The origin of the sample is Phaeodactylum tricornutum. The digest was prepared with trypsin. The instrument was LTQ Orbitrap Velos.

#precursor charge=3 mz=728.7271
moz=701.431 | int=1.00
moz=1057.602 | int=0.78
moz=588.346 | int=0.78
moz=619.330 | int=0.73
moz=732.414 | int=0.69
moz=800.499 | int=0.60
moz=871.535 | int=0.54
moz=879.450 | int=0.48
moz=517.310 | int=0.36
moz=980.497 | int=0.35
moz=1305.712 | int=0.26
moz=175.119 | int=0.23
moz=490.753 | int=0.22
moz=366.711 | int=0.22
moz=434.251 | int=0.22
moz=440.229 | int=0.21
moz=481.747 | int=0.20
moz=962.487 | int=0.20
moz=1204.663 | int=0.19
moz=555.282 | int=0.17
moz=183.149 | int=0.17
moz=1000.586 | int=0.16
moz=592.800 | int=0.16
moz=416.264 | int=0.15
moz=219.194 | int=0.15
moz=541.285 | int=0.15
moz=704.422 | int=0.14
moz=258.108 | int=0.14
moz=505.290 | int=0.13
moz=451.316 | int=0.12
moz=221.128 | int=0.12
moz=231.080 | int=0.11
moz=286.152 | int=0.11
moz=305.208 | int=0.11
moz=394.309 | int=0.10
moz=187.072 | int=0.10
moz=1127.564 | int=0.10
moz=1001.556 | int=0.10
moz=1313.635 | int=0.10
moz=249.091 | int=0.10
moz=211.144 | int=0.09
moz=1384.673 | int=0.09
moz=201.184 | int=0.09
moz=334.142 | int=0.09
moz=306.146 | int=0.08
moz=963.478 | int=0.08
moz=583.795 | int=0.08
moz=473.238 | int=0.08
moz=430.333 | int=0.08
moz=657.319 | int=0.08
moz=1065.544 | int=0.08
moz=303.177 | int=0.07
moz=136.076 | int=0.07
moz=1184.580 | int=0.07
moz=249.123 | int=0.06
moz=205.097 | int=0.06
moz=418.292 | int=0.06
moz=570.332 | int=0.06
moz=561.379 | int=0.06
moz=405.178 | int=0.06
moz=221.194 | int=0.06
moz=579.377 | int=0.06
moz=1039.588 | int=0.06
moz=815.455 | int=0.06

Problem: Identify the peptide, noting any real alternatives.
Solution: (itraq8)-Q(deam)ANLM(ox)TFGEAVLATIQR
Est. probability: 99%

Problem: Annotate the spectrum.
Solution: 175.119 -> y1; 187.072 -> internal GE; 205.097 -> internal FG; 221.128 -> internal TF-CO; 231.080 -> internal M(ox)T-H2O; 249.091 -> internal M(ox)T; 249.123 -> internal TF; 258.108 -> internal GEA; 286.152 -> y2-NH3; 303.177 -> y2; 306.146 -> internal TFG; 334.142 -> internal FGE; 405.178 -> internal FGEA; 416.264 -> y3; 434.251 -> b1; 505.290 -> b2; 517.310 -> y4; 570.332 -> y5-H2O; 588.346 -> y5; 619.330 -> b3; 701.431 -> y6; 704.422 -> a4; 732.414 -> b4; 800.499 -> y7; 815.455 -> b5-CH4SO; 871.535 -> y8; 879.450 -> b5; 962.487 -> b6-H2O; 963.478 -> b6-NH3; 980.497 -> b6; 1000.586 -> y9; 1039.588 -> y10-H2O; 1057.602 -> y10; 1127.564 -> b7; 1184.580 -> b8; 1204.663 -> y11; 1305.712 -> y12; 1313.635 -> b9; 1384.673 -> b10

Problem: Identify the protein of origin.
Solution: Isocitrate lyase (PHATRDRAFT_51088, B7G518), residues 351 to 367.

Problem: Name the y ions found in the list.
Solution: y1, y2, y3, y4, y5, y6, y7, y8, y9, y10, y11 and y12.